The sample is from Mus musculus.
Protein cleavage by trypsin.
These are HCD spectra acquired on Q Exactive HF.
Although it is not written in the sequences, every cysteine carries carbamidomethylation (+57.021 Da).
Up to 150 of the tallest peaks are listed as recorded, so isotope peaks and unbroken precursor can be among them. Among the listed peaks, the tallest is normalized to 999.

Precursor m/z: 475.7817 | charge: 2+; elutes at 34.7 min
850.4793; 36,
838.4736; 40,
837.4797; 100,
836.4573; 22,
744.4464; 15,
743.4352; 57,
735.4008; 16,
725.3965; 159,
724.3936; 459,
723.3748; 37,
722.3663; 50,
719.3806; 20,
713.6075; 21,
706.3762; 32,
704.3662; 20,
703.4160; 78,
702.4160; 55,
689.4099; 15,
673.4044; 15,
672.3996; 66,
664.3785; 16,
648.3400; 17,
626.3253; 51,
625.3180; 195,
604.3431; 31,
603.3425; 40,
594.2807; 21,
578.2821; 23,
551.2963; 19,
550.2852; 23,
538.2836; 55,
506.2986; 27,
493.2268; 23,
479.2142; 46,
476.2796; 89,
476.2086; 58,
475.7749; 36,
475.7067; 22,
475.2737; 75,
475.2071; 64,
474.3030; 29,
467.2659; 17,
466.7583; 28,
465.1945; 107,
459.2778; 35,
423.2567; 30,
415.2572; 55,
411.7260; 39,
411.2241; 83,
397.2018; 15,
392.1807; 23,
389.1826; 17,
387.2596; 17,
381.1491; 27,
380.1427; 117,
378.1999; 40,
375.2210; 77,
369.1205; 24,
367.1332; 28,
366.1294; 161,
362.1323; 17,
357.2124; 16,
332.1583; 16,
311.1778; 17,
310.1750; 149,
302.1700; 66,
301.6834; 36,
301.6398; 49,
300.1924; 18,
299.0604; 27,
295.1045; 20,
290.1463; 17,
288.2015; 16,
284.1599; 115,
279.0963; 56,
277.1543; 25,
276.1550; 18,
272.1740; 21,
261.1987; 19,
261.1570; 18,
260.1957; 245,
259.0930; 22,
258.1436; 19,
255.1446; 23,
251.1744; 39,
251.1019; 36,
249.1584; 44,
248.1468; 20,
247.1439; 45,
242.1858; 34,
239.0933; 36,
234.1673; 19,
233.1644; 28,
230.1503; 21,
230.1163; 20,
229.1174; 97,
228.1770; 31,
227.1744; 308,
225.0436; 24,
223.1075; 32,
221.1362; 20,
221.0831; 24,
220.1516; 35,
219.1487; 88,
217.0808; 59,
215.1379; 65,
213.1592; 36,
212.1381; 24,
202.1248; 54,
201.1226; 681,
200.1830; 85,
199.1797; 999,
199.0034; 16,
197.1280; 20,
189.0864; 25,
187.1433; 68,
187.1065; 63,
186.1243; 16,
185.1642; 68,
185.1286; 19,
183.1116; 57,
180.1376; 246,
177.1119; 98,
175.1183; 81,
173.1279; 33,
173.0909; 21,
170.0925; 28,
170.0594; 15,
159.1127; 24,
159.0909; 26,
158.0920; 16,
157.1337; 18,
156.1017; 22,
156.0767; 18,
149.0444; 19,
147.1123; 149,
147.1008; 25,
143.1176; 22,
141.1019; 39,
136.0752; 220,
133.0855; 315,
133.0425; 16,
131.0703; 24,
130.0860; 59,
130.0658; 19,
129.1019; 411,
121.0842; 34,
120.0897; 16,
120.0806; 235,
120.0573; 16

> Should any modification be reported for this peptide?
No, none.

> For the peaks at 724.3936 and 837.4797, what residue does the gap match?
Here the gap is 113.0861, a match for leucine or isoleucine (L/I) with its residue mass of 113.0841.

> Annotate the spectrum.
[(129.1019, "y1-H2O"), (130.0860, "y1-NH3"), (136.0752, "imm. Y"), (147.1123, "y1"), (199.1797, "a2"), (200.1830, "a2 13C"), (227.1744, "b2"), (228.1770, "b2 13C"), (242.1858, "y2-H2O"), (260.1957, "y2"), (261.1987, "y2 13C"), (300.1924, "internal LVS"), (357.2124, "y3-H2O"), (366.1294, "internal SYD"), (367.1332, "internal SYD 13C"), (375.2210, "y3"), (392.1807, "internal YDL"), (465.1945, "internal VSYD"), (467.2659, "parent-NH3 2+"), (479.2142, "internal SYDL"), (538.2836, "y4"), (625.3180, "y5"), (626.3253, "y5 13C"), (706.3762, "y6-H2O"), (724.3936, "y6"), (725.3965, "y6 13C"), (837.4797, "y7")]

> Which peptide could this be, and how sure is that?
1) LLVSYDLK | 99%

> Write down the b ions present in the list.
b2.

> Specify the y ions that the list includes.
y1, y2, y3, y4, y5, y6 and y7.

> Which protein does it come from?
Mucin-2 (Fcgbpl1, E9PVG8), residues 946 to 953.

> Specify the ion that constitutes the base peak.
m/z 199.1797 is labelled a2, which refers to the first 2 residues (LL), charge 1+, minus CO.